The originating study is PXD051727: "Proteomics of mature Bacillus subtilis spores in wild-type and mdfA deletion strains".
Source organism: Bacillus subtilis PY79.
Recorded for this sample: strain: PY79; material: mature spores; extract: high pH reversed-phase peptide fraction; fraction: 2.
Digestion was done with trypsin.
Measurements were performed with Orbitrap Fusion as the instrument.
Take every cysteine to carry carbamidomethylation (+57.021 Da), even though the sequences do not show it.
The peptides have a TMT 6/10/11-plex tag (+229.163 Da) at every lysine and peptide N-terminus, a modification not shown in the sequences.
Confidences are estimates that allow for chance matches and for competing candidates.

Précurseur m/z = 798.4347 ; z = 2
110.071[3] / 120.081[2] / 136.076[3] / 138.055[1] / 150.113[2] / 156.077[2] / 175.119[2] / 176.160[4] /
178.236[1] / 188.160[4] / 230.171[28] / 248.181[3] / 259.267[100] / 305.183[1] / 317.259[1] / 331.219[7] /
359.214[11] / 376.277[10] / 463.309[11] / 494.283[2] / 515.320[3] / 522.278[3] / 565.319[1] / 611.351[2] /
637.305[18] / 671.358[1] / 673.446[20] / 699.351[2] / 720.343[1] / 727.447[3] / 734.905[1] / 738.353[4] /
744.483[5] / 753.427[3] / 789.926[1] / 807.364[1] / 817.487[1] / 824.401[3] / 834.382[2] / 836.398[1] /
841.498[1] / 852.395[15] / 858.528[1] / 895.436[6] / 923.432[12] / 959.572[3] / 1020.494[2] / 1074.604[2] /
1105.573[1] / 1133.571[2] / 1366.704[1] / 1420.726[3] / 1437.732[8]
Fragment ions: 376.28 (y1 +K), 463.31 (y2 +S), 673.45 (y4 +PI), 744.48 (y5 +A), 858.53 (y6 +N), 959.57 (y7 +T), 1074.60 (y8 +D), 359.21 (b1 +E), 522.28 (b2 +Y), 637.31 (b3 +D), 738.35 (b4 +T), 852.40 (b5 +N), 923.43 (b6 +A), 1020.49 (b7 +P), 1133.57 (b8 +I), 841.50 (y6-NH3), 720.34 (b4-H2O), 834.38 (b5-H2O), 331.22 (a1), 494.28 (a2), 824.40 (a5), 895.44 (a6), 1105.57 (a8), 789.93 (prec-NH3++), 136.08 (imm(Y)), 230.17 (cleaved tag)
Call: EYDTNAPISK - 0.99
PTMs: only the fixed ones; Molecular formula: C65[13C]8H116N14[15N]2O23; Backbone bonds with an ion: 9 of 9; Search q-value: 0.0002; Protein match: Putative NAD(P)H nitroreductase YodC (yodC, P81102); Protein positions: 16-25; Measured neutral mass: 1594.855 Da